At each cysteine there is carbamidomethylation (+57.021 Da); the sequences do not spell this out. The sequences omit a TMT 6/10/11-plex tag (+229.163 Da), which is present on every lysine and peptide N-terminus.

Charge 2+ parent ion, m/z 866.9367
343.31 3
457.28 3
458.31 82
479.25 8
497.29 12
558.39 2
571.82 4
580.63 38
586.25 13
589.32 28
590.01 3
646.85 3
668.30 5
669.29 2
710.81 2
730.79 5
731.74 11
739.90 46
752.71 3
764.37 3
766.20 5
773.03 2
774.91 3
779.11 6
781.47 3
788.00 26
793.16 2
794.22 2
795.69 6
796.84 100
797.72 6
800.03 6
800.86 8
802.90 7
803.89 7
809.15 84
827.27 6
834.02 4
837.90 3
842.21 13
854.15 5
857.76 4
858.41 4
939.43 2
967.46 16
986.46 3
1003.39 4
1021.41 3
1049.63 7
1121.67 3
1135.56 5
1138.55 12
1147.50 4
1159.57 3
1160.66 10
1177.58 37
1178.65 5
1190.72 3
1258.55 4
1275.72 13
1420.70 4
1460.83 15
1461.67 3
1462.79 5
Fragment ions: 343.31 = b_1, 458.31 = b_2, 497.29 = y_8++, 558.39 = a_3, 586.25 = b_3, 589.32 = y_11-H3PO4++, 646.85 = y_12-H3PO4++, 668.30 = y_6-H3PO4, 766.20 = y_6, 781.47 = y_7-H3PO4, 967.46 = b_7, 1049.63 = y_10-H3PO4, 1121.67 = b_9, 1147.50 = y_10, 1177.58 = y_11-H3PO4, 1178.65 = y_11-H3PO4 iso1, 1190.72 = b_10-H3PO4, 1258.55 = y_11-NH3, 1275.72 = y_11, 1460.83 = b_12-H3PO4, 1461.67 = b_12-H3PO4 iso1
Candidate: LDQPGNLPGS[+79.9663]NRR, firm
Mass error: -1.8 ppm; Share of listed intensity explained: 35%; Backbone bonds with an ion: 6 of 12; Species: Homo sapiens

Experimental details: Sample: Homo sapiens. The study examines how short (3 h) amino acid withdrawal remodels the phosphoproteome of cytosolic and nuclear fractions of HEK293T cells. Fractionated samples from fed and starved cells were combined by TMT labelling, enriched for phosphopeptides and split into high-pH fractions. Conditions of this sample: strain: HEK293T; material: cells; extract: phosphopeptide enrichment (Fe-NTA); fraction: 5. Digestion enzyme: trypsin. The instrument was Orbitrap Fusion Lumos, and the fragmentation method was CID. The fragment scans are low resolution (about ±0.5 m/z).